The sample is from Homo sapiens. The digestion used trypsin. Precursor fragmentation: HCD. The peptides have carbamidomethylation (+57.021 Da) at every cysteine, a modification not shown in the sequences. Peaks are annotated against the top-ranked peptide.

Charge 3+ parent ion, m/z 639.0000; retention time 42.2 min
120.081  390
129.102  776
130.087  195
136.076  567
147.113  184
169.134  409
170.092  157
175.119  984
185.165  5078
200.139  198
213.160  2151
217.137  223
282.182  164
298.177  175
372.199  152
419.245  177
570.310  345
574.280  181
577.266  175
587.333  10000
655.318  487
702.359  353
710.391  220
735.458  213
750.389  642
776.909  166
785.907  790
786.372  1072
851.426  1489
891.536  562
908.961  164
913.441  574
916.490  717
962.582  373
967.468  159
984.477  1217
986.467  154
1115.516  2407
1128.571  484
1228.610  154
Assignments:
- y1, 175.119
- y3, 419.245
- y5, 587.333
- y6, 702.359
- y8, 916.490
- y10, 1128.571
- y13++, 750.389
- y14++, 785.907
- y15++, 851.426
- b2, 213.160
- y5-NH3, 570.310
- a2, 185.165
- internal PAL, 282.182
- internal TNR, 372.199
Likeliest peptide: VLMATNRPDTLDPALMR as its M+1 isotope
How sure: fairly confident
Elemental formula: C81H140N24O25S2 | Bond coverage: 9 of 16 | From protein: 26S proteasome regulatory subunit 7 (PSMC2, P35998) | Observed mass: 1913.978 Da (M+1 peak)